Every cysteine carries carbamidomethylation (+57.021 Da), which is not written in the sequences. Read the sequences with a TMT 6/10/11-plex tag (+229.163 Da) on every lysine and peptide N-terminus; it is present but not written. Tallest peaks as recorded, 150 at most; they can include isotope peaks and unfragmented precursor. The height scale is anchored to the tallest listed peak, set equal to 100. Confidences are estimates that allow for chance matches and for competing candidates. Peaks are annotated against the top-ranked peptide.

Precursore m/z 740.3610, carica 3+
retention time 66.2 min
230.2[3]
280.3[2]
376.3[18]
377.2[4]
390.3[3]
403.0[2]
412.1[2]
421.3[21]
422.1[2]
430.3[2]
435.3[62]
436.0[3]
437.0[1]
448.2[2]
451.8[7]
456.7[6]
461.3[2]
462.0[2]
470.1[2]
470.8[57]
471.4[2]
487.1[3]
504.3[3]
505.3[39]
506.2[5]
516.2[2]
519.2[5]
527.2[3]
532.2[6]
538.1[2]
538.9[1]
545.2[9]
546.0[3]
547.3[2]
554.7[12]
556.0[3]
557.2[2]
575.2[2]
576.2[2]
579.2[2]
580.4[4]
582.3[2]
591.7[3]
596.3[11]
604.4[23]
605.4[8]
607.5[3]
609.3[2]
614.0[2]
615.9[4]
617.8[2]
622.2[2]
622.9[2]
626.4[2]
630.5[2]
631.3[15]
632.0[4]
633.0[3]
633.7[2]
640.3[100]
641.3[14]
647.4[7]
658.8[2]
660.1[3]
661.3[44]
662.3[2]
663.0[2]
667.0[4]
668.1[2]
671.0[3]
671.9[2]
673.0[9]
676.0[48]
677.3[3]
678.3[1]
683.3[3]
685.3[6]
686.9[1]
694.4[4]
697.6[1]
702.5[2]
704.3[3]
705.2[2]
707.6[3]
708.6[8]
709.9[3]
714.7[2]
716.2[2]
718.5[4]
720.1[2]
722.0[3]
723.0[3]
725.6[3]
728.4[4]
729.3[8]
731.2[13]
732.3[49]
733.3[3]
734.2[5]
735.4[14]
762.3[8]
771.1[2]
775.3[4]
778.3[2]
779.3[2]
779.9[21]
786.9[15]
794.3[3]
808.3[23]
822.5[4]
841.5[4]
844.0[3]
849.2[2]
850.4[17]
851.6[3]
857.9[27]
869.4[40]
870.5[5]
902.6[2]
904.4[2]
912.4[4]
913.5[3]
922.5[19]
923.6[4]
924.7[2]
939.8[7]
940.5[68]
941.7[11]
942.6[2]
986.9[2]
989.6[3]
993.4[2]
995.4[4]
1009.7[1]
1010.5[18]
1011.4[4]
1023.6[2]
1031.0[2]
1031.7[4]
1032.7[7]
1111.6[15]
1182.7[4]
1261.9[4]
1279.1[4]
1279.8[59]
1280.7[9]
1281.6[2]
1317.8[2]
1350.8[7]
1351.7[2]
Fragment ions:
y1	376.3
y1+i	377.2
b1	390.3
b6^2	435.3
b2	461.3
b7^2	470.8
a3	504.3
y2	505.3
y2+i	506.2
b8^2	519.2
b9^2	554.7
y8^2	591.7
b10-H2O^2	596.3
y3	604.4
y9-H2O^2	631.3
y9^2	640.3
b4	661.3
b4+i	662.3
y10^2	676.0
b11^2	685.3
b5	732.3
b5+i	733.3
y4	735.4
y12^2	779.9
b13^2	808.3
y5	850.4
b14^2	857.9
b6	869.4
b6+i	870.5
b7-H2O or b15^2	922.5
b7	940.5
b7+i	941.7
y6	1010.5
y6+i	1011.4
y7	1111.6
y9	1279.8
y9+i	1280.7
Putative peptide: CAAEAHAPATCDMVEK
How sure: 99%
Formula: C86[13C]8H153N23[15N]2O30S3 | Calculated monoisotopic mass: 2218.0586 Da | Mass error: +1.1 ppm | Bond coverage: 14 of 15 | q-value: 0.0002 | From protein: RBR-type E3 ubiquitin transferase (PAPYR_10359, A0ABQ8UBV6) | Location: 227-242 | Protein's organism: Paratrimastix pyriformis | Neutral mass: 2218.061 Da | Residues the ladder does not order: A3-E4

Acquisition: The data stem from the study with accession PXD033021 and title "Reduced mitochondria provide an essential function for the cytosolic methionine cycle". The sample was sourced from Paratrimastix pyriformis. Digest: trypsin. Instrument: Orbitrap Fusion (fragmentation by CID). Fragment tolerance: 0.5 m/z.